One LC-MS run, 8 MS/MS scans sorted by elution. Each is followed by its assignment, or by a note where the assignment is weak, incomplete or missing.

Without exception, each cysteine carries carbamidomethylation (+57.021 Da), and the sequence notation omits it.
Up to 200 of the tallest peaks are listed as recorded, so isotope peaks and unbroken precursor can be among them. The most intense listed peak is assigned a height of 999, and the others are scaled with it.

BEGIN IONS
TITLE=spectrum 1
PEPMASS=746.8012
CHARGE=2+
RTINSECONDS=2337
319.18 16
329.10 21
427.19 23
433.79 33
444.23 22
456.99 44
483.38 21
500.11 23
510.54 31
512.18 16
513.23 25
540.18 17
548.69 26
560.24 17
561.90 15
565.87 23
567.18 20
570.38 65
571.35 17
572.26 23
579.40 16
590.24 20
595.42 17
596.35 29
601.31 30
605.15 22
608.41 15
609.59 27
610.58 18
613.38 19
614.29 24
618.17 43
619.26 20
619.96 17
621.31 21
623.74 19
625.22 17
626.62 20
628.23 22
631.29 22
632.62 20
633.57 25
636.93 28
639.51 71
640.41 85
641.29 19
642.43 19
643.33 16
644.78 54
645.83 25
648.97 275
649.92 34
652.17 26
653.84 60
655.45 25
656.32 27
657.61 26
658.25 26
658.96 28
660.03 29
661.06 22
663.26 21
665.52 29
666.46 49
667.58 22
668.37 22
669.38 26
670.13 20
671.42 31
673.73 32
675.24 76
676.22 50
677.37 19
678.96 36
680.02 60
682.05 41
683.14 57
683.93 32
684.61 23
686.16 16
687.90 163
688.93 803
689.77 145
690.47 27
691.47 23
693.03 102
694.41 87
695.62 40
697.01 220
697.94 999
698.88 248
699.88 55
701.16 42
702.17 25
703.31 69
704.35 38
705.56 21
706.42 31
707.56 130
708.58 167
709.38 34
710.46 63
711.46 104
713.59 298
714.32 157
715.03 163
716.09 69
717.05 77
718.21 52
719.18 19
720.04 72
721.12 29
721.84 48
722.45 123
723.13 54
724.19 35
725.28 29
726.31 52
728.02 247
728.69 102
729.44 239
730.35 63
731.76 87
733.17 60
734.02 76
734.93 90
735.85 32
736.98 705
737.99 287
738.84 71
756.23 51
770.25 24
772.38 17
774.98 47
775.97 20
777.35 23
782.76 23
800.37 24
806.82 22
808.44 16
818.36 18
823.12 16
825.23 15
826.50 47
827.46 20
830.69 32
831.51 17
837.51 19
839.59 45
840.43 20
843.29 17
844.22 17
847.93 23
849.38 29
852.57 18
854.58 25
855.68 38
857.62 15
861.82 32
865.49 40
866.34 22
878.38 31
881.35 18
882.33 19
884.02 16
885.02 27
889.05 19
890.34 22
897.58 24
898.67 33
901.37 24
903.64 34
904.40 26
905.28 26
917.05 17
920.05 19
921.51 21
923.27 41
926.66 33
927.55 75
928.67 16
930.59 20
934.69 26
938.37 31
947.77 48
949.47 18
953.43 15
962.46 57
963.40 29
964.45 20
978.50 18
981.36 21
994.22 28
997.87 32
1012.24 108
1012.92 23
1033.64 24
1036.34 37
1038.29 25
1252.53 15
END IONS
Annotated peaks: [(697.94, "precursor-H3PO4^2"), (736.98, "b7"), (570.38, "b6"), (923.27, "y7"), (1036.34, "y8"), (938.37, "y8-H3PO4"), (658.25, "y6-H3PO4"), (572.26, "y4"), (329.10, "b4"), (571.35, "b6 iso1")]
Candidate: GEAAKLS(ph)PSS(ph)EEK, low, 50% or GEAAKLS(ph)PS(ph)SEEK, low, 45%
Same sequence; the site is what is uncertain.
Measured neutral mass: 1491.588 Da

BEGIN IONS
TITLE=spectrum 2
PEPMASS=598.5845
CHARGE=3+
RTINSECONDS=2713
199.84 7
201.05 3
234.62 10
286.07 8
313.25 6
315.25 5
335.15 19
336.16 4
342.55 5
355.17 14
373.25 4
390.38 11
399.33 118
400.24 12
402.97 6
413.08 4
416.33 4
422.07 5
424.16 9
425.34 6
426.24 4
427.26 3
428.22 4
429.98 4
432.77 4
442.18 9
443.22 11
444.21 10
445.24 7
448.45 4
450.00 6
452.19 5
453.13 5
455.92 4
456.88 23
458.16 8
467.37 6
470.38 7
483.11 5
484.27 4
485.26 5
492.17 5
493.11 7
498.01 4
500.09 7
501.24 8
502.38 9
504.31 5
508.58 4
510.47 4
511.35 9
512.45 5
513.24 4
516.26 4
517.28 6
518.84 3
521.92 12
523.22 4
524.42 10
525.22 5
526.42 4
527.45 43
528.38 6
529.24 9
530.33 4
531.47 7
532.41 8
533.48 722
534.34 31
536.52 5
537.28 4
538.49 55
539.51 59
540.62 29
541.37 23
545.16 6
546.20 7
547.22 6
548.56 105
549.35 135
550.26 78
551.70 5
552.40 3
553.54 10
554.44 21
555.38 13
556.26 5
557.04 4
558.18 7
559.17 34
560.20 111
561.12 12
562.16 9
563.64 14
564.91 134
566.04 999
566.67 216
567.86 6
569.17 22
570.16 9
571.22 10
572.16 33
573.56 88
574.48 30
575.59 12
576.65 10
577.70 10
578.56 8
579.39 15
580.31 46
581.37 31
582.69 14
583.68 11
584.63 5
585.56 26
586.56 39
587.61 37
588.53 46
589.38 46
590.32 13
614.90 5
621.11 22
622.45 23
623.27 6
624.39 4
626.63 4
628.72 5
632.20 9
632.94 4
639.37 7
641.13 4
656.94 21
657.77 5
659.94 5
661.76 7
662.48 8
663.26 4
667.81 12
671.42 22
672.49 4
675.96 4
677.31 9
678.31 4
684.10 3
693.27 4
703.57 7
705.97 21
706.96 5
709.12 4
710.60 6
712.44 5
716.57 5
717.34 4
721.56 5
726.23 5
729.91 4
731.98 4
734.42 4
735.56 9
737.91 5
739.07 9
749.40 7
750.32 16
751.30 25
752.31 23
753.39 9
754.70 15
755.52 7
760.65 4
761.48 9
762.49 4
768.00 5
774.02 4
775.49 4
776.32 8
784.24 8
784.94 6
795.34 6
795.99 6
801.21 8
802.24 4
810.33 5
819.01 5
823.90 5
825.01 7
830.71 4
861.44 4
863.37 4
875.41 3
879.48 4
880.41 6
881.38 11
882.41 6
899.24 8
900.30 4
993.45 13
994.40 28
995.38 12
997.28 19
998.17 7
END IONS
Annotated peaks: [(566.04, "precursor-H3PO4^3"), (399.33, "y6^2"), (538.49, "y8^2"), (580.31, "y4-NH3"), (622.45, "y10-H3PO4^2"), (456.88, "y7^2"), (621.11, "b5-H3PO4"), (671.42, "y10^2"), (705.97, "y11-H3PO4^2")]
Candidate: RES(ph)S(ph)VYDISEHRR, fairly high, 95%
Chemical formula: C67H110N24O30P2; Measured neutral mass: 1792.732 Da

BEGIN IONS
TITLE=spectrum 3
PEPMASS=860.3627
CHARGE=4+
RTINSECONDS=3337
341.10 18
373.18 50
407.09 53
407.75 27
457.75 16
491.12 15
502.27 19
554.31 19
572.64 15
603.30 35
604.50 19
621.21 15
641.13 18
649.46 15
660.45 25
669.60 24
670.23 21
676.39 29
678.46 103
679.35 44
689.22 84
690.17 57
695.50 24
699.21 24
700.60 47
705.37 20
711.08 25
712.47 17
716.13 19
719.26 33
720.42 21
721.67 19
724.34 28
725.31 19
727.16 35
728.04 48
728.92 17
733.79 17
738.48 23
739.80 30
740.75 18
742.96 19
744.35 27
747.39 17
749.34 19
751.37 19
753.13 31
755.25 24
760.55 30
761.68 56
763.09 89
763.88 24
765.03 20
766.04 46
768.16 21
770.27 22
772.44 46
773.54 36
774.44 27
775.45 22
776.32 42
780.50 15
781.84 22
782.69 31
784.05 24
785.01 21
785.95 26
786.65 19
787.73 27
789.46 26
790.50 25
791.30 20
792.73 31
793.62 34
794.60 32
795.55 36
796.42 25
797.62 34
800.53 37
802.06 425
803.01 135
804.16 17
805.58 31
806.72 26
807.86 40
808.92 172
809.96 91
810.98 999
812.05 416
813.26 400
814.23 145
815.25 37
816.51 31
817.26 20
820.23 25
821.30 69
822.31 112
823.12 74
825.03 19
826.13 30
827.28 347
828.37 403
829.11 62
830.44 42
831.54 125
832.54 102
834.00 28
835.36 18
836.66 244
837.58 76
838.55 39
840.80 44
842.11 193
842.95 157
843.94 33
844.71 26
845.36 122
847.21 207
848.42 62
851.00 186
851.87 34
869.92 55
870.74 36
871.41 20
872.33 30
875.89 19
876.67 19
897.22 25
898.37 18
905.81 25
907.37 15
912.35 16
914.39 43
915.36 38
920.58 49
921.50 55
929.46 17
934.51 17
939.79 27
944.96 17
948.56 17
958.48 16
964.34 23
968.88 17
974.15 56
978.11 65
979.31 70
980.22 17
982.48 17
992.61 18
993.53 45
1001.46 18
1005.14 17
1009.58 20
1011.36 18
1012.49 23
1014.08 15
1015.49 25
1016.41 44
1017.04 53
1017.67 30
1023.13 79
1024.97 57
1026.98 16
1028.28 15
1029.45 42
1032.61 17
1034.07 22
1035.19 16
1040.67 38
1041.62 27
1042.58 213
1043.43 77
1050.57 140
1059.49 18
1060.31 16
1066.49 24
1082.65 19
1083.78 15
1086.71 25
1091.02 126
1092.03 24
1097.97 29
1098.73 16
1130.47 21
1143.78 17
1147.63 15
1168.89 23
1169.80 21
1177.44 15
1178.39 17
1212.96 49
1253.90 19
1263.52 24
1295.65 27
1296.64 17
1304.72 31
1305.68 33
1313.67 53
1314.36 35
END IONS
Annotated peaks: [(827.28, "b7-H3PO4"), (1042.58, "b17^2"), (808.92, "b20^3"), (1091.02, "b18^2"), (822.31, "b14-H3PO4^2"), (678.46, "y12^2"), (373.18, "y3"), (914.39, "y8"), (744.35, "b6"), (1015.49, "y9")]
Candidate: TEDERIT(ph)NHEDGS(ph)PVNEPNETTPLTEPEK, medium, 75% or T(ph)EDERITNHEDGS(ph)PVNEPNETTPLTEPEK, very low, 25%
Same sequence; the site is what is uncertain.
Measured neutral mass: 3437.422 Da

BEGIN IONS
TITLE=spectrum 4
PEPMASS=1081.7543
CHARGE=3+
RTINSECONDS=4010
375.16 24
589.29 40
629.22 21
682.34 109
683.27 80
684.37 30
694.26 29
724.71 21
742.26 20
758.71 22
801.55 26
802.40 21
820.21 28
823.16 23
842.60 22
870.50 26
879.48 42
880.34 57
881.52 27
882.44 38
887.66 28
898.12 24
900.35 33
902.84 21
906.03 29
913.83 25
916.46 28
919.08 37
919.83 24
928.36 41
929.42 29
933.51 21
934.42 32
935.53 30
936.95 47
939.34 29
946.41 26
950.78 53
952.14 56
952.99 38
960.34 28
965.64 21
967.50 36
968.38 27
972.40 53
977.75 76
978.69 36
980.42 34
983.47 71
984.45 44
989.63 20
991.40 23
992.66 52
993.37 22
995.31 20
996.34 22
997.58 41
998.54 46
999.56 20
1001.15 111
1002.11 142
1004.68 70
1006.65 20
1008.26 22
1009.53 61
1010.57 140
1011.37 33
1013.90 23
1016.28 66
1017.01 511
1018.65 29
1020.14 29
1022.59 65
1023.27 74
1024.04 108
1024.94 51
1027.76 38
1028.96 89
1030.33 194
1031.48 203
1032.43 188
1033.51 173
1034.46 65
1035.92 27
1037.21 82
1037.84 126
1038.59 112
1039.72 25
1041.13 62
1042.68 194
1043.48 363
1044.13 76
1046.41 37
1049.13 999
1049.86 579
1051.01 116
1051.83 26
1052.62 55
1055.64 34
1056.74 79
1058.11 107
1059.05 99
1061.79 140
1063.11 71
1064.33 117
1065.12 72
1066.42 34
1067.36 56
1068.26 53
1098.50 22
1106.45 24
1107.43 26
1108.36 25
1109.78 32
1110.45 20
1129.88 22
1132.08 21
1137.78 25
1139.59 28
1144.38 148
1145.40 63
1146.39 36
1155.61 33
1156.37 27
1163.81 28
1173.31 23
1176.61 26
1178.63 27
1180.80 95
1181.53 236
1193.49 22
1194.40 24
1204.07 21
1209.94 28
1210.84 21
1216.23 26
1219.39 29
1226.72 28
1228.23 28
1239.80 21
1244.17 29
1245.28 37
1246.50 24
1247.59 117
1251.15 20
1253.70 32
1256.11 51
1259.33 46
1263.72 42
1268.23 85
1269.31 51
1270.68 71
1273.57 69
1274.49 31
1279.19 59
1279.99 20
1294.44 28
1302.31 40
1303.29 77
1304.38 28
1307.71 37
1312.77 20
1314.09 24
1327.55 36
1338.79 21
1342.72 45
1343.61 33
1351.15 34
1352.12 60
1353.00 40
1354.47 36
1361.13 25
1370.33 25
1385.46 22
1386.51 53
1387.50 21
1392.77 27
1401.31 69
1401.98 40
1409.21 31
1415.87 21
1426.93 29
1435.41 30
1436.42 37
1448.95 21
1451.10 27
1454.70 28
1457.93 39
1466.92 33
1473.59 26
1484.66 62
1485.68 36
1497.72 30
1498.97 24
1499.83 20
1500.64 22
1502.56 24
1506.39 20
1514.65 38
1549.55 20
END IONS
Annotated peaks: [(1049.13, "precursor-H3PO4^3"), (1017.01, "y18-H3PO4^2"), (1043.48, "y26^3"), (1030.33, "y9"), (1144.38, "y10"), (1247.59, "b21-H2O^2"), (1037.21, "y17^2"), (1273.57, "y11"), (1145.40, "y10 iso1"), (1274.49, "y11 iso1"), (375.16, "y3"), (933.51, "y8")]
Candidate: DNDDDQS(ph)DKGT(ph)YTIELENPNSEEVEAR, very low, 30% or DNDDDQS(ph)DKGTYT(ph)IELENPNSEEVEAR, very low, 25% or DNDDDQSDKGT(ph)YT(ph)IELENPNSEEVEAR, very low, 20% or DNDDDQSDKGTY(ph)T(ph)IELENPNSEEVEAR, very low, 10%
Same sequence; the site is what is uncertain.
Measured neutral mass: 3242.241 Da

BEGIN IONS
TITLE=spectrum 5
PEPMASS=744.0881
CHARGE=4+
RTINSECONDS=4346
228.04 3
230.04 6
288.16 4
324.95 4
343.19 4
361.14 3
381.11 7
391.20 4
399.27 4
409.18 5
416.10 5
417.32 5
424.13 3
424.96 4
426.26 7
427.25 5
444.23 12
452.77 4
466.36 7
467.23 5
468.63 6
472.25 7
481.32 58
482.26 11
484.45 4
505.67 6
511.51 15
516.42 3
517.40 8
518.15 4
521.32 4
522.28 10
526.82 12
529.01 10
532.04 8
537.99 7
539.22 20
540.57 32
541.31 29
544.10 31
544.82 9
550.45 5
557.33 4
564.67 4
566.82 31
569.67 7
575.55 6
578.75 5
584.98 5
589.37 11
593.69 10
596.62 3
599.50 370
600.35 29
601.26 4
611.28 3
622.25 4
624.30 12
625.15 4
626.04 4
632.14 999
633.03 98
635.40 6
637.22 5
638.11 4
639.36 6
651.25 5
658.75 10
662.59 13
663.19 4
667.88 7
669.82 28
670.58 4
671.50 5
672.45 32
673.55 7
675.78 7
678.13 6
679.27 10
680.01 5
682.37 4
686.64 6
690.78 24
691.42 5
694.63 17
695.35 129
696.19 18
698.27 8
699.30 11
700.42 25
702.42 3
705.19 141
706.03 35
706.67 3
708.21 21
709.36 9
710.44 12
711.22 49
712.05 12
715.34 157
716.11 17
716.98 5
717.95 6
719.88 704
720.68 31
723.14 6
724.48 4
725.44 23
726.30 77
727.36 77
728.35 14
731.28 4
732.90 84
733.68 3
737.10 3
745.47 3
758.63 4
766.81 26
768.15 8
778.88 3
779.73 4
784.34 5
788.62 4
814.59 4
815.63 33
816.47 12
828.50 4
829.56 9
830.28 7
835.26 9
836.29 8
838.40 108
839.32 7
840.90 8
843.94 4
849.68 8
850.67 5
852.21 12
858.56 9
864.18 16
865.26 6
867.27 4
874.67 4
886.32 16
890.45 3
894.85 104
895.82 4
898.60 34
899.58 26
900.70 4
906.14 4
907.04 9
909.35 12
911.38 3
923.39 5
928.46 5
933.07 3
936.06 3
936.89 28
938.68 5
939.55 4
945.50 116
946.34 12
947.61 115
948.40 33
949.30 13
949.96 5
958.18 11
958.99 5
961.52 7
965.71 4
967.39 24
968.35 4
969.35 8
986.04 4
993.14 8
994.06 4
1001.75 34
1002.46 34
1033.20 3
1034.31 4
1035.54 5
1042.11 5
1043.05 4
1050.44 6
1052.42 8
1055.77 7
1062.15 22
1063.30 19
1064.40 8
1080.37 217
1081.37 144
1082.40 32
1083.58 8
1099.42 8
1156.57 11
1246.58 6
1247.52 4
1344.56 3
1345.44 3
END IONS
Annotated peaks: [(632.14, "y17^3"), (719.88, "precursor-H3PO4^4"), (599.50, "y17-H3PO4^3 or y16^3"), (1080.37, "b9"), (1081.37, "b9 iso1"), (705.19, "b6-H2O"), (695.35, "a6"), (947.61, "y17^2"), (706.03, "b6-H2O iso1"), (898.60, "y17-H3PO4^2"), (815.63, "y15^2"), (672.45, "b12-H3PO4^2"), (544.10, "y15^3"), (967.39, "b8"), (708.21, "y19^3"), (968.35, "b8 iso1")]
Candidate: EVHDELEDLPS(ph)PPPPLS(ph)PPPTTSPHK, low, 55% or EVHDELEDLPS(ph)PPPPLSPPPTTS(ph)PHK, very low, 25%
Same sequence; the site is what is uncertain.
Measured neutral mass: 2972.323 Da

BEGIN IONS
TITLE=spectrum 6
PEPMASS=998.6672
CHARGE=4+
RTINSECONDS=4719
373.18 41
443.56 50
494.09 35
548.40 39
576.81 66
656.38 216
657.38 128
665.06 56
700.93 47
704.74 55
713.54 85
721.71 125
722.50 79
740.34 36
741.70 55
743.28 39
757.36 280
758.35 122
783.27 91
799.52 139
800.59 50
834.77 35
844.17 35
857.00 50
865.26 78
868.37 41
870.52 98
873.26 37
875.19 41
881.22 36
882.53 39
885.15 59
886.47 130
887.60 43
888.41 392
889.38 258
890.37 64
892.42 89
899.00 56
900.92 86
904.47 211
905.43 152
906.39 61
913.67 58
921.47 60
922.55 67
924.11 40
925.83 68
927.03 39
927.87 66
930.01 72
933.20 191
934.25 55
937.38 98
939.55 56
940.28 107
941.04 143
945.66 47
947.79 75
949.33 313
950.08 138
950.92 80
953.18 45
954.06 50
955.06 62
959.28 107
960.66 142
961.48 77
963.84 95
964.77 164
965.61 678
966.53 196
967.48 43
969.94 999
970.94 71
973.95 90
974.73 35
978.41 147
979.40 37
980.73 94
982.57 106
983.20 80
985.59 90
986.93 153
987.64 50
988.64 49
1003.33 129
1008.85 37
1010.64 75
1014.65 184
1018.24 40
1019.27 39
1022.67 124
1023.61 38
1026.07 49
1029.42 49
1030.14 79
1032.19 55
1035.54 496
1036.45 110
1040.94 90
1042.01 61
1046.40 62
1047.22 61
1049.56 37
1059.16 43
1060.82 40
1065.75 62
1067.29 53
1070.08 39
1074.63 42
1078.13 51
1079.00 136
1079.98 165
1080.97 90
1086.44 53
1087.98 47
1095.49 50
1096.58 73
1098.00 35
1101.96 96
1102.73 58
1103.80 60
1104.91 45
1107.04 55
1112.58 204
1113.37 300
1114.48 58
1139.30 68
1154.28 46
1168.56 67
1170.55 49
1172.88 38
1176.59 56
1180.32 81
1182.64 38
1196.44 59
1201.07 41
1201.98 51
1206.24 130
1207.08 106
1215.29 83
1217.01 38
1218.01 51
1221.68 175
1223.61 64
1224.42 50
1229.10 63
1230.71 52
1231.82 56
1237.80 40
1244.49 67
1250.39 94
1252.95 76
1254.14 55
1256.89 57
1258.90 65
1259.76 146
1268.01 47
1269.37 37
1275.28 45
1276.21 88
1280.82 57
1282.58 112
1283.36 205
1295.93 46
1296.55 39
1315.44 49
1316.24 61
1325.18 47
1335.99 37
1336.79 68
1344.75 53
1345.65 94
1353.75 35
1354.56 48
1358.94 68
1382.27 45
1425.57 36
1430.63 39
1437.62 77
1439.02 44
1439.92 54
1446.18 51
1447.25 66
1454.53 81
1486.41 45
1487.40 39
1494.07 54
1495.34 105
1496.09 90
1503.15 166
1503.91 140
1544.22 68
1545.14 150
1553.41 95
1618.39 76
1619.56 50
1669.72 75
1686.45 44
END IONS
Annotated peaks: [(888.41, "y8"), (757.36, "y7"), (889.38, "y8 iso1"), (656.38, "y6"), (1503.15, "b26^2"), (986.93, "b17^2"), (1022.67, "b18^2"), (758.35, "y7 iso1"), (870.52, "y8-H2O"), (1276.21, "y23^2")]
Candidate: IDEPNTPYHNM(ox)IGDDEDAYS(ph)DSEGNEVMTPDILAK, very low, 35% or IDEPNTPYHNM(ox)IGDDEDAYSDS(ph)EGNEVMTPDILAK, very low, 30% or IDEPNTPYHNM(ox)IGDDEDAY(ph)SDSEGNEVMTPDILAK, very low, 10% or IDEPNTPYHNMIGDDEDAYS(ph)DSEGNEVM(ox)TPDILAK, very low, 5%
Same sequence; the site is what is uncertain.
Measured neutral mass: 3990.640 Da

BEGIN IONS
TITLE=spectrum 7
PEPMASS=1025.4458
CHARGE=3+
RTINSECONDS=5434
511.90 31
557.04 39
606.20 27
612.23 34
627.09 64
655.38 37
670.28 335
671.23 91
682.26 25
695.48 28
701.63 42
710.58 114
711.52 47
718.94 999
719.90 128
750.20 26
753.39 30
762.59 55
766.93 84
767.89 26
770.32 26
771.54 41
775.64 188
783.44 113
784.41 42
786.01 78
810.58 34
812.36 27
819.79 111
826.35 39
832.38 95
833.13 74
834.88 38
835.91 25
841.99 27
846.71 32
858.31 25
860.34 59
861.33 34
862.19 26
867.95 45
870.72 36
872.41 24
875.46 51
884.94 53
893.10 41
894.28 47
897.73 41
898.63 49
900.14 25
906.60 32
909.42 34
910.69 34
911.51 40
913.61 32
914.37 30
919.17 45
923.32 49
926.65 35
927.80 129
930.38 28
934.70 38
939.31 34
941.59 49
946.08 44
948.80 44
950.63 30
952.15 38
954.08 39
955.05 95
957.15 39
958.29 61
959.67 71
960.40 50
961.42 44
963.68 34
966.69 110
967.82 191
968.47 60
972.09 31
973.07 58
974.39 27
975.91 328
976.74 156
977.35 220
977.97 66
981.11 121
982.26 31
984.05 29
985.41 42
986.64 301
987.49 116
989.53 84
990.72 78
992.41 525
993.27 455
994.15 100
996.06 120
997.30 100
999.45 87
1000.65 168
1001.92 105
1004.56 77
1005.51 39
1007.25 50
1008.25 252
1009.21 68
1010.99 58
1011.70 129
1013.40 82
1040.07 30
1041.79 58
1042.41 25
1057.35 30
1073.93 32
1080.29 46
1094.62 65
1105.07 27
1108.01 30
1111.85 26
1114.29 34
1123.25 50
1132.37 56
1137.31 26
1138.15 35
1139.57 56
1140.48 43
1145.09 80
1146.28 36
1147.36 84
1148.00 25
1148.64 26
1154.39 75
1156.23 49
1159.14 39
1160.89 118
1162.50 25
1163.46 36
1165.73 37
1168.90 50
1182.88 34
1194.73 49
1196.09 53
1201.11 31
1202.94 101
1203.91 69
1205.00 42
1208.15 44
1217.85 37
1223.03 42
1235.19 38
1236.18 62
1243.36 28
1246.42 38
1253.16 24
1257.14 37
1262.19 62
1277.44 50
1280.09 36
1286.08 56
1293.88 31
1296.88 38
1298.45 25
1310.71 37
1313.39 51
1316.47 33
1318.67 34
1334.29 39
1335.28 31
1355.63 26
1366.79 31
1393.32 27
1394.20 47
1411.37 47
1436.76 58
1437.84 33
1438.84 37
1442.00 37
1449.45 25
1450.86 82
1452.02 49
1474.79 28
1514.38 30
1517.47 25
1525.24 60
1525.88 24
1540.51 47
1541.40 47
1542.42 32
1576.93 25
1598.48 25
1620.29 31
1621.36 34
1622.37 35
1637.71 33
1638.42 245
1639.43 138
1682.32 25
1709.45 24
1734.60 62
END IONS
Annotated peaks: [(718.94, "y13^2"), (992.41, "precursor-H3PO4^3"), (670.28, "y6"), (1638.42, "b13"), (775.64, "y14^2"), (1639.43, "b13 iso1"), (783.44, "y7"), (819.79, "b13^2 or b14-H3PO4^2"), (1001.92, "y18-H2O^2"), (1202.94, "b20^2 or b21-H3PO4^2"), (832.38, "y15^2"), (671.23, "y6 iso1"), (1450.86, "b25^2"), (1436.76, "y13"), (1139.57, "y10"), (1313.39, "b11-H3PO4"), (1411.37, "b11"), (1140.48, "y10 iso1"), (784.41, "y7 iso1"), (911.51, "y8"), (1437.84, "y13 iso1")]
Candidate: CYDS(ph)PPSS(ph)PEMNIPSLNNQLPVDAIR, medium, 65% or CYDSPPS(ph)S(ph)PEMNIPSLNNQLPVDAIR, very low, 10% or CYDS(ph)PPS(ph)SPEMNIPSLNNQLPVDAIR, very low, 10%
Same sequence; the site is what is uncertain.
Measured neutral mass: 3073.316 Da

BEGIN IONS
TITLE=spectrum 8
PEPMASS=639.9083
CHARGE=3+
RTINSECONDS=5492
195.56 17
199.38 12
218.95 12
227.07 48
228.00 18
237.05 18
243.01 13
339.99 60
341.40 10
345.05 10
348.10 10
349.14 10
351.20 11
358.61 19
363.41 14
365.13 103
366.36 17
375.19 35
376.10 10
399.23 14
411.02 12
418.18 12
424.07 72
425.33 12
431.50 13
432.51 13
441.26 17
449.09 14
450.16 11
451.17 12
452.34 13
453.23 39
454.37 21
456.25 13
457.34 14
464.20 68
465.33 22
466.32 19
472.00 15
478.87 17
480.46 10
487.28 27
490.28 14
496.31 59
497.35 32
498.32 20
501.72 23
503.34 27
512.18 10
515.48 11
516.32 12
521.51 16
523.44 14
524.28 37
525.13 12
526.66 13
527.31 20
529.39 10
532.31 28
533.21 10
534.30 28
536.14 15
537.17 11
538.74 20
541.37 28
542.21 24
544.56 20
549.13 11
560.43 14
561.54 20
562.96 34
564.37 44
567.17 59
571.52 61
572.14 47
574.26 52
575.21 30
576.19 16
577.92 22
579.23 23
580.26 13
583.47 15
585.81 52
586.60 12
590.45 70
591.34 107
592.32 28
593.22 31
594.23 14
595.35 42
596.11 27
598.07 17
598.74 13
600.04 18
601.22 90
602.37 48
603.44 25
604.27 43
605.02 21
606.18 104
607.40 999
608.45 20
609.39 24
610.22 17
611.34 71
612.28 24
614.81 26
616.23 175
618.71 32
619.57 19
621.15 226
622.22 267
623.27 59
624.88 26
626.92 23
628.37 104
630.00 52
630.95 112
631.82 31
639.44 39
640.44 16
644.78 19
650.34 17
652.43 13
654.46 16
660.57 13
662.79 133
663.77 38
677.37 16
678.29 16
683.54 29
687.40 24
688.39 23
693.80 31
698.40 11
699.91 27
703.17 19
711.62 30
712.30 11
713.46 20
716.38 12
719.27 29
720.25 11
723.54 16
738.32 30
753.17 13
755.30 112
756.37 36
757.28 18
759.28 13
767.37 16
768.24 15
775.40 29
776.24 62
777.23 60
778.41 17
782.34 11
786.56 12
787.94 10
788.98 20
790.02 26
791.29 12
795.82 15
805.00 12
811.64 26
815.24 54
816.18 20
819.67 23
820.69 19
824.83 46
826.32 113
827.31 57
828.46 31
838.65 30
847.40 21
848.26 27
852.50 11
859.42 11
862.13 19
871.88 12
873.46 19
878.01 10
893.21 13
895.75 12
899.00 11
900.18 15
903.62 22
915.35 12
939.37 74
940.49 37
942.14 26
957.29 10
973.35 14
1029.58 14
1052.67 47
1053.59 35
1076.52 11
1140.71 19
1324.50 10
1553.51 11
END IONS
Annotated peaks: [(607.40, "precursor-H3PO4^3"), (662.79, "b12-H3PO4^2"), (591.34, "y5-H2O"), (628.37, "y10^2"), (606.18, "b11-H3PO4^2"), (365.13, "y3"), (776.24, "y6"), (496.31, "y4"), (564.37, "y9^2"), (693.80, "y11^2"), (487.28, "b9-H3PO4^2"), (609.39, "y5"), (579.23, "y10-H3PO4^2"), (847.40, "y7")]
Candidate: ATDEDMQS(ph)LAS(ph)LMSMK, high, 98%
Chemical formula: C70H122N18O34P2S3; Measured neutral mass: 1916.703 Da

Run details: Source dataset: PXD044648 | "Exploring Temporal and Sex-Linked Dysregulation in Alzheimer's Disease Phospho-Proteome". Taxon: Mus musculus. Enzyme: trypsin. Note that the data were acquired on LTQ Orbitrap Elite with CID fragmentation. Fragment m/z values are accurate only to about 0.5.